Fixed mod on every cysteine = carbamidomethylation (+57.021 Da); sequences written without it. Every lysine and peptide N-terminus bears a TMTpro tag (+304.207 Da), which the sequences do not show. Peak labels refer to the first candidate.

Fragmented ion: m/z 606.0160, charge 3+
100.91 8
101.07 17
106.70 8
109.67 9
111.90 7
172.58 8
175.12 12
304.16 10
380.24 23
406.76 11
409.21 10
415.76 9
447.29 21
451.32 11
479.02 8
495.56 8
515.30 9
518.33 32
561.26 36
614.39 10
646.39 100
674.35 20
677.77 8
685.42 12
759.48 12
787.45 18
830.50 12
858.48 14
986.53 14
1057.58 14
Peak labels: 175.12 [y1 +R] | 304.16 [y2 +E] | 561.26 [y5 +GAE] | 674.35 [y6 +L] | 787.45 [y7 +L] | 858.48 [y8 +A] | 986.53 [y9 +Q] | 1057.58 [y10 +A] | 447.29 [b2 +AA] | 518.33 [b3 +A] | 646.39 [b4 +Q] | 759.48 [b5 +I] | 830.50 [b6 +A] | 101.07 [Q immonium]
Proposed sequence: AAAQIAQALLGAEER
Est. probability: 99%
Modified residues: only the fixed ones | Monoisotopic mass: 1815.0175 Da | Matched intensity: 67% | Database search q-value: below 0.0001 | Measured neutral mass: 1815.026 Da | Order taken from the database: A1-A2, G11-E13

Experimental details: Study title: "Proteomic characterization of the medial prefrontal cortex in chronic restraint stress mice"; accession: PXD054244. Sample: Mus musculus. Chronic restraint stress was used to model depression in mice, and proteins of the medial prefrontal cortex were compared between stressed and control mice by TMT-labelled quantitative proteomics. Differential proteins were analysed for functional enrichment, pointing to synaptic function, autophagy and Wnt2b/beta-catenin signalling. Sample conditions: material: medial prefrontal cortex. Proteins were subjected to digestion with trypsin. Run on Orbitrap Fusion Lumos.